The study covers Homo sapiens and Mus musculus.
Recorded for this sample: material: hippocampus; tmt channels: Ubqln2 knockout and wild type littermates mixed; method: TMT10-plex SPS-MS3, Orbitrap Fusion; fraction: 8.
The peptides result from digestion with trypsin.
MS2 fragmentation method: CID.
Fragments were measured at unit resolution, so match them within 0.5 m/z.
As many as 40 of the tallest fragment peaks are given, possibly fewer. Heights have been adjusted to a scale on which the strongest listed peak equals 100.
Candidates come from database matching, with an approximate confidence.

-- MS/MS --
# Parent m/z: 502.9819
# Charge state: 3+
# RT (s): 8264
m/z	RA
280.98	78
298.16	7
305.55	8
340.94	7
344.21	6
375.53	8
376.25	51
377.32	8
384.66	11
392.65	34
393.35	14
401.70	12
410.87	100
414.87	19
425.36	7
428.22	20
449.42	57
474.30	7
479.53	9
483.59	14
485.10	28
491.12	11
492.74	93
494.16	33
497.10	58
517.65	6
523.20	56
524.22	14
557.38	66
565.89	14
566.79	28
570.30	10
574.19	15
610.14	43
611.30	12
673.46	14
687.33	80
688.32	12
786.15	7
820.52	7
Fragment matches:
376.25	y1+
523.20	y2+
610.14	y3+
305.55	y3++
820.52	y5+
410.87	y5++
574.19	b4+
687.33	b5+
344.21	b5++
392.65	b6++
449.42	b7++
492.74	b8++
566.79	b9++
401.70	y5-H2O++
485.10	b3-H2O+
557.38	b9-H2O++
497.10	parent-H2O+++
377.32	y1+ M+1
524.22	y2+ M+1
611.30	y3+ M+1
688.32	b5+ M+1
Peptide call: [TMT6plex]-TTAALPLSFK[TMT6plex] - 99%
Mods: a TMT 6/10/11-plex tag on the N-terminus and a TMT 6/10/11-plex tag on K10
Monoisotopic mass: 1505.9223 Da
Mass error: +1.0 ppm
Backbone bonds with an ion: 6 of 9
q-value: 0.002
Protein match: Muscarinic acetylcholine receptor M3 (Chrm3, Q9ERZ3)
Position in protein: 449-458
Organism: Mus musculus
Order not fixed by the main ion series: T1-A4